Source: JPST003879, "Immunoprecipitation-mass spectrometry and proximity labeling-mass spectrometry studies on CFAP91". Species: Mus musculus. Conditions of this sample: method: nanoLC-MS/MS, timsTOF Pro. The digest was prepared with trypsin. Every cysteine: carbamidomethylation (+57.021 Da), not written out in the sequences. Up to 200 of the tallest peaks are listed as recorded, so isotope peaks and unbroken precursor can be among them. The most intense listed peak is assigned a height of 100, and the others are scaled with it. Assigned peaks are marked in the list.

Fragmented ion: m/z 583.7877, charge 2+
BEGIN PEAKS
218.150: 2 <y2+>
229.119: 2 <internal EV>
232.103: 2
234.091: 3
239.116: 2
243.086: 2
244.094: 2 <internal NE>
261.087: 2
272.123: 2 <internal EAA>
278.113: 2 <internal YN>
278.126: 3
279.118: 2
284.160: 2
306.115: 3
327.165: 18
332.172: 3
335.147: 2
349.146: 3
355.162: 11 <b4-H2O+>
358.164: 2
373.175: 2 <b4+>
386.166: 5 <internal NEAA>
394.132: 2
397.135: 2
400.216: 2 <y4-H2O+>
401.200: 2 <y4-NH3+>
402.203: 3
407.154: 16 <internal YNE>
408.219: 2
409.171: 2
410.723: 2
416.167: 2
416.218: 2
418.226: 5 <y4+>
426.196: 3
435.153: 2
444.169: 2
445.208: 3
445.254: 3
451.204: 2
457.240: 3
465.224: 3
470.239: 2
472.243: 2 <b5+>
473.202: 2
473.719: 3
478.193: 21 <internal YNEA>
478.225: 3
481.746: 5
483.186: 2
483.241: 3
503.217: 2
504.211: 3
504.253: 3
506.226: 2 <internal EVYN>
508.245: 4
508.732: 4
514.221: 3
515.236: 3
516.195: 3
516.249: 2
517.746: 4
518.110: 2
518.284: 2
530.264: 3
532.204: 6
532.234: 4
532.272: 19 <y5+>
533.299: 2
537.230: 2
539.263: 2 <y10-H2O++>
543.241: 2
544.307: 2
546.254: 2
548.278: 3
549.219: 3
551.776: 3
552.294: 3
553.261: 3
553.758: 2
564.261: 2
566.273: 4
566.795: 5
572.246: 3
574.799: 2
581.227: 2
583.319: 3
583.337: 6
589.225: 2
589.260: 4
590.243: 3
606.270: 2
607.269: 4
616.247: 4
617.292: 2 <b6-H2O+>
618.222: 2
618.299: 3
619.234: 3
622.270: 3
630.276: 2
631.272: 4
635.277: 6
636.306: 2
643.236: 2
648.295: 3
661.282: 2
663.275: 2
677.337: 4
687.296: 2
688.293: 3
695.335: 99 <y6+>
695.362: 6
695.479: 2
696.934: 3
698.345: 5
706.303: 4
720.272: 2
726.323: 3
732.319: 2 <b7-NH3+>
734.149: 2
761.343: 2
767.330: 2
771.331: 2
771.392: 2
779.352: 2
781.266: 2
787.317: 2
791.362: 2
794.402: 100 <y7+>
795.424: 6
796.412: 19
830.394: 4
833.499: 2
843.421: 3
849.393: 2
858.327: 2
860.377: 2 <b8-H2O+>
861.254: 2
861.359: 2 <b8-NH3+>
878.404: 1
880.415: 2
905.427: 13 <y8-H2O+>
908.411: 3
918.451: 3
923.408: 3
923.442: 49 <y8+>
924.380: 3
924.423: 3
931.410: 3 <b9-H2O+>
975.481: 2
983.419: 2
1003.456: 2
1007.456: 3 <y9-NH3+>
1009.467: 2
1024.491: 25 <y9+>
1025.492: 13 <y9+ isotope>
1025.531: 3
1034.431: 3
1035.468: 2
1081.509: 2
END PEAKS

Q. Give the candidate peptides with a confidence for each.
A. {"AATEVYNEAAK": 0.99}

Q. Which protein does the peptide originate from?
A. BBSome complex member BBS4 (Bbs4, Q8C1Z7), residues 119 to 129.

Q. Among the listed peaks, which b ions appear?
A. b4 and b5.

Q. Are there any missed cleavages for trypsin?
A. No, none.